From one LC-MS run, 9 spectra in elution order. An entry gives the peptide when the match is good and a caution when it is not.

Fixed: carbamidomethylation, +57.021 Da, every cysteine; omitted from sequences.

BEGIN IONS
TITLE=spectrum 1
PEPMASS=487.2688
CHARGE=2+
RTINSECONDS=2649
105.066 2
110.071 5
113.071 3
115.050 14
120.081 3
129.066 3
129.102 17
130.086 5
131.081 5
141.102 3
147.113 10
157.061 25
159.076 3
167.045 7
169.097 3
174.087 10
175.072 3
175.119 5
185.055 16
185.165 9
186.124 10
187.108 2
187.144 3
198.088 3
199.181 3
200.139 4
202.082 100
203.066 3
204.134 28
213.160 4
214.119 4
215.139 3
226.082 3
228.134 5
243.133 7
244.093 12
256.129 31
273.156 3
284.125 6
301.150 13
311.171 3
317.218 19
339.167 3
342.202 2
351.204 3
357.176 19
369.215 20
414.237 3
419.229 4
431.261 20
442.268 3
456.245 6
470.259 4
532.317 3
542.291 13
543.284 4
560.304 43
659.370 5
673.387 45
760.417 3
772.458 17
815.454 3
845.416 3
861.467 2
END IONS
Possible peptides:
#1 SNVIENLGK (0.99)
Fragment annotation:
ion	m/z
b2	202.082
y6	673.387
y5	560.304
y2	204.134
y4	431.261
internal-IEN	357.176
y3	317.218
y1-H2O	129.102
y7	772.458
b2-NH3	185.055
b3	301.150
y5-H2O	542.291
internal-EN	244.093
y2-H2O	186.124
a2	174.087
y1	147.113
internal-VI-CO	185.165
internal-IE	243.133
b3-NH3	284.125
internal-NVIE	456.245
internal-NL	228.134
y1-NH3	130.086
internal-NL-CO	200.139
internal-IENL	470.259
internal-NV	214.119
internal-VI	213.160
internal-IE-CO	215.139
internal-EN-H2O	226.082
a3	273.156
b4	414.237
internal-IEN-H2O	339.167
y2-NH3	187.108
internal-VIE	342.202

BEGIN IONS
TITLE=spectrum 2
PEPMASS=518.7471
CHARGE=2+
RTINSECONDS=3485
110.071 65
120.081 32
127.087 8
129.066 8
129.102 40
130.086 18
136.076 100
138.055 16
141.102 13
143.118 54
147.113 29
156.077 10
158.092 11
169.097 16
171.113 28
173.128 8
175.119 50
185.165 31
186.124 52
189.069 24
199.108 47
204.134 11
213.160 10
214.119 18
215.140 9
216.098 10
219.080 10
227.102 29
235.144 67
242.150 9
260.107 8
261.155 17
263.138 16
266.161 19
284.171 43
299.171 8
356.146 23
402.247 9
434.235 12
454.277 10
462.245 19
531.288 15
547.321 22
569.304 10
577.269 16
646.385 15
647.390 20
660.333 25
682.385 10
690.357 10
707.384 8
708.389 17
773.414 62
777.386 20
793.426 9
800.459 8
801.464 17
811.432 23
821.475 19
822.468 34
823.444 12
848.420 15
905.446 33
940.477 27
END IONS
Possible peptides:
#1 MGASIDWTR (0.90)
Fragment annotation:
ion	m/z
y1	175.119
y8	905.446
b2	189.069
y6	777.386
y3	462.245
y4	577.269
y7	848.420
y1-NH3	158.092
y5	690.357
b3	260.107

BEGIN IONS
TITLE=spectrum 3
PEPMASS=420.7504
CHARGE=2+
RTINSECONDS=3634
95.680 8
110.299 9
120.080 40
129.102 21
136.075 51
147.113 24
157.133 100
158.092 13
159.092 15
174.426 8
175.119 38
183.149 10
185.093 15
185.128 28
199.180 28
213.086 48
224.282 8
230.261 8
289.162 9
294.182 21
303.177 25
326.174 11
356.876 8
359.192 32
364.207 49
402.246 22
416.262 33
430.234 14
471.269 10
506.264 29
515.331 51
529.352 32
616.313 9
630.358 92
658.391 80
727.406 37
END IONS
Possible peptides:
#1 LPDLINR (0.99)
Fragment annotation:
ion	m/z
y5	630.358
y4	515.331
y6++	364.207
y1	175.119
y6	727.406
y3	402.246
y1-NH3	158.092
b3	326.174
a2	183.149
y2	289.162

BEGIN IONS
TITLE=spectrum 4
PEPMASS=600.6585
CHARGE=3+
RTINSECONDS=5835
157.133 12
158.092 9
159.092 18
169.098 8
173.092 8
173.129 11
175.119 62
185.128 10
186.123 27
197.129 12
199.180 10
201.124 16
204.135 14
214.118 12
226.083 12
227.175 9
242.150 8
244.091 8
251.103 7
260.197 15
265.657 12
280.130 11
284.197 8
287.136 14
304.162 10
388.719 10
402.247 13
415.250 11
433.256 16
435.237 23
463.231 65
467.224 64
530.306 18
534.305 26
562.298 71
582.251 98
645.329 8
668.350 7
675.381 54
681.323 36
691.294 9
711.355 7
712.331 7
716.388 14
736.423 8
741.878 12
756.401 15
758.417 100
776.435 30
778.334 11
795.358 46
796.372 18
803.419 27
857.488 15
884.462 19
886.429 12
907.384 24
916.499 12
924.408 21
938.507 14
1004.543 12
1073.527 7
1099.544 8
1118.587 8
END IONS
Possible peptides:
#1 YRLPPEQLSDELLAR (0.99)
Fragment annotation:
ion	m/z
y1	175.119
y7	803.419
b7	884.462
b4	530.306
b3	433.256
b6	756.401
y6	716.388
y8	916.499
b4++	265.657
b3-H2O	415.250
y1-NH3	158.092

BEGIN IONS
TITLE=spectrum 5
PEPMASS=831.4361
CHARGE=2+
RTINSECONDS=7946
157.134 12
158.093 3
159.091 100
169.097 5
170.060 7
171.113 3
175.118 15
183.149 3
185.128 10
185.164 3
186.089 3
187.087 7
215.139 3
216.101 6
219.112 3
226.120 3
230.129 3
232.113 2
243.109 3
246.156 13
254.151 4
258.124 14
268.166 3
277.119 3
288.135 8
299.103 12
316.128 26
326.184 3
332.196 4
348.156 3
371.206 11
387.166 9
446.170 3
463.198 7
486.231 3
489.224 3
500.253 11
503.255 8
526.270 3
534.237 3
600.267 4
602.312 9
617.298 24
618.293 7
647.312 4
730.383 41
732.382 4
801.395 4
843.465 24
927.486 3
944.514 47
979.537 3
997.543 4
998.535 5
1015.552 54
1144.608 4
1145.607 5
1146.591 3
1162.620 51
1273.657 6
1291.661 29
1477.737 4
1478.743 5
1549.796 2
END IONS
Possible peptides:
#1 LAWEFATILNQEAR (0.99)
Fragment annotation:
ion	m/z
W immonium	159.091
y9	1015.552
y10	1162.620
y8	944.514
y6	730.383
y11	1291.661
internal-WE	316.128
y5	617.298
y7	843.465
y1	175.118
internal-AW	258.124
y2	246.156
a2	157.134
b3	371.206
b4	500.253
b2	185.128
internal-AWE	387.166
y4	503.255
internal-WE-CO	288.135
internal-WEF	463.198
y11-H2O	1273.657
y10-H2O 13C	1145.607
y12 13C	1478.743
y12	1477.737
y9-H2O	997.543
y5-NH3	600.267
y10-H2O	1144.608
b7-H2O	801.395
b5	647.312
internal-AWEF	534.237
y1-NH3	158.093
internal-TI	215.139
internal-EF	277.119
y8-NH3	927.486
internal-NQ	243.109
internal-AW-CO	230.129
y4-NH3	486.231
internal-FA	219.112
internal-EFA	348.156

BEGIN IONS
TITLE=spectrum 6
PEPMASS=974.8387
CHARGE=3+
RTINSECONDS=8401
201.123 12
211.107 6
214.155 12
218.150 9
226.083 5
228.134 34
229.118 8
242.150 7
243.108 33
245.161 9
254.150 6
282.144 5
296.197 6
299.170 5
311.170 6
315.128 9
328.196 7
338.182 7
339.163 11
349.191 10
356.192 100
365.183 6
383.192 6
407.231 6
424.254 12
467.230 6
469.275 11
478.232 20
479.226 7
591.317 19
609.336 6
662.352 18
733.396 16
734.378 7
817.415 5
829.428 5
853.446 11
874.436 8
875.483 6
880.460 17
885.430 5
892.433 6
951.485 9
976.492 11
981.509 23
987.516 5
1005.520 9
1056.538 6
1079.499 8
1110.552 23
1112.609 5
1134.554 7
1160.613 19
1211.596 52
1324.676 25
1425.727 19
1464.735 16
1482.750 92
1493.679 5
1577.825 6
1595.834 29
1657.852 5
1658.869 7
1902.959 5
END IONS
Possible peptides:
#1 QVANALDVPLPVVLAEVDGHADAGGAGNPR (0.60)
Fragment annotation:
ion	m/z
b2	228.134
y20++	951.485
y12	1079.499
b5-NH3	467.230
b2-NH3	211.107
y22++	1056.538
b3	299.170
b3-NH3	282.144
y16	1493.679
y10	885.430

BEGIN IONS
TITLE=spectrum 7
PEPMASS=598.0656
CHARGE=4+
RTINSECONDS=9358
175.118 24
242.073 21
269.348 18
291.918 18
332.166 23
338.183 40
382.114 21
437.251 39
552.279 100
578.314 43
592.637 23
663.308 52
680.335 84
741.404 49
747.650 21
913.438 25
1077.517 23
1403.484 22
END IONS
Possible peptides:
#1 LKGIEELAHYIVDEVQDVYR (0.90)
Fragment annotation:
ion	m/z
y4	552.279
y5	680.335
y5-NH3	663.308
b13++	741.404
y2	338.183
y3	437.251
y1	175.118

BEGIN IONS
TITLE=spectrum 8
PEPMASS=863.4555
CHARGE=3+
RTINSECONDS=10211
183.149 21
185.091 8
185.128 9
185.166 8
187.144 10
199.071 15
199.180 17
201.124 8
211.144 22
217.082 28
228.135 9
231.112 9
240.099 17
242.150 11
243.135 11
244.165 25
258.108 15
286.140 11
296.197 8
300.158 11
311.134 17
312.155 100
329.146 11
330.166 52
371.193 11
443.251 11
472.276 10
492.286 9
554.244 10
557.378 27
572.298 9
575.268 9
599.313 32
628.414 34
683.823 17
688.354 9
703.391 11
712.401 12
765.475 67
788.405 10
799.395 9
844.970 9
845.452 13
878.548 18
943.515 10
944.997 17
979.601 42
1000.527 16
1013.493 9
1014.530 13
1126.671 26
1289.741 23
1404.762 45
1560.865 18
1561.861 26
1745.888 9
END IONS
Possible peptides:
#1 DTLIEQAEQGVDYFTIHAGVLLR (0.90)
Fragment annotation:
ion	m/z
b3-H2O	312.155
y7	765.475
b3	330.166
y12	1404.762
y9	979.601
y6	628.414
b2	217.082
y5	557.378
y14 13C	1561.861
y10	1126.671
y11	1289.741
y14	1560.865
y8	878.548
internal-EQA-H2O	311.134
y17++	944.997
internal-EQ-H2O	240.099
y18-NH3++	1000.527
b2-H2O	199.071
internal-EQ	258.108
b4	443.251
internal-IE	243.135
internal-IEQ	371.193
internal-EQA	329.146
internal-AGV	228.135
b5	572.298
y15++	844.970

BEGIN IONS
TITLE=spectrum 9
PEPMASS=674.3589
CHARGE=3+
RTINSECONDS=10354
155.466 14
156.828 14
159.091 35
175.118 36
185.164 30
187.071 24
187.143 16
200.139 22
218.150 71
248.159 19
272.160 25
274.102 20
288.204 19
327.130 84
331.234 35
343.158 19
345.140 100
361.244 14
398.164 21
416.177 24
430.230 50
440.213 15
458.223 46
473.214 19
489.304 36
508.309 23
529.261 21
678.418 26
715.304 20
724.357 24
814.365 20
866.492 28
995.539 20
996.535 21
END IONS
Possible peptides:
#1 WGEVGADVVIESTGIFLTK (0.90)
Fragment annotation:
ion	m/z
W immonium	159.091
y8	866.492
y6	678.418
internal-TGI	272.160
y4	508.309
y9 13C	996.535
b8	814.365
b7	715.304
y9	995.539
y2	248.159
internal-GEVG	343.158
y3	361.244

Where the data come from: In terms of species, the sample is from Cupriavidus metallidurans CH34. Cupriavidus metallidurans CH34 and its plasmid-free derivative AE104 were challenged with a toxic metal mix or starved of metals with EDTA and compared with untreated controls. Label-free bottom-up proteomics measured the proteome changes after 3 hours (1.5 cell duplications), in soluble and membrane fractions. The sample: medium: Tris-buffered mineral salt medium with sodium gluconate. Proteins were subjected to digestion with trypsin. Precursors were fragmented using HCD; instrument: Orbitrap Exploris 480.